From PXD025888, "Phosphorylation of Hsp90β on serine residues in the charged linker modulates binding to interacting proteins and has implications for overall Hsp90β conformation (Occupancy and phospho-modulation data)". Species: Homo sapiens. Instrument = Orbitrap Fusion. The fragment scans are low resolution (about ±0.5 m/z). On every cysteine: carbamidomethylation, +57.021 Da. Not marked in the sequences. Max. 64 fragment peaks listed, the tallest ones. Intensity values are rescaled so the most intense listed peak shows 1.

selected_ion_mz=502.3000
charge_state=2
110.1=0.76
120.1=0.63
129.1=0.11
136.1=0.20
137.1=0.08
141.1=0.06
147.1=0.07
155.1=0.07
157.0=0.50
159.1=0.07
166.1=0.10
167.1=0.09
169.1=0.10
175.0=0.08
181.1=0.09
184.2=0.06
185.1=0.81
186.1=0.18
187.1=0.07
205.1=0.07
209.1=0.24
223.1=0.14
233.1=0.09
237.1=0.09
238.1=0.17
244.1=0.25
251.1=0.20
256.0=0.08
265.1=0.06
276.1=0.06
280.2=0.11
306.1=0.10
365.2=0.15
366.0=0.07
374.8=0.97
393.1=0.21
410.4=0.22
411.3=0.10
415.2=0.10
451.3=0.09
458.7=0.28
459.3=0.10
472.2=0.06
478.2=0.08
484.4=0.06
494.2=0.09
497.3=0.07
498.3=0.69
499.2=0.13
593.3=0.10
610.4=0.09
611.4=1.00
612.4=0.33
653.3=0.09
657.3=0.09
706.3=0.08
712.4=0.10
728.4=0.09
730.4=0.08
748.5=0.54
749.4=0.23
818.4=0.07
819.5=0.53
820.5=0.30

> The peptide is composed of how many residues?
The peptide is 9 residues long.

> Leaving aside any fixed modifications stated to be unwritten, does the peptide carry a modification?
Yes. Modification(s): a heavy SILAC label on R9.

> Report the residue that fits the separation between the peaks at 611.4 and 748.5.
It works out to 137.1, which fits histidine (H) (residue mass 137.1).

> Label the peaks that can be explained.
110.1 = immonium H | 157.0 = a2 | 185.1 = y1 or b2 | 238.1 = b3-H2O | 256.0 = b3 | 280.2 = y2-H2O | 365.2 = a4 | 374.8 = y6++ | 393.1 = b4 | 410.4 = y7++ or b8++ | 411.3 = y3 | 478.2 = a5 | 498.3 = y4 | 499.2 = y4 iso1 | 593.3 = b6 | 611.4 = y5 | 612.4 = y5 iso1 | 706.3 = b7 | 730.4 = y6-H2O | 748.5 = y6 | 749.4 = y6 iso1 | 819.5 = y7 | 820.5 = y7 iso1

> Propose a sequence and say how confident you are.
  SPAHLSLIR(+10) (prob. 99%)

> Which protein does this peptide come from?
Signal recognition particle subunit SRP72 (SRP72, O76094), residues 443 to 451.

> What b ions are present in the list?
b3, b4, b6 and b7.

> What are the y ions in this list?
y3, y4, y5, y6 and y7.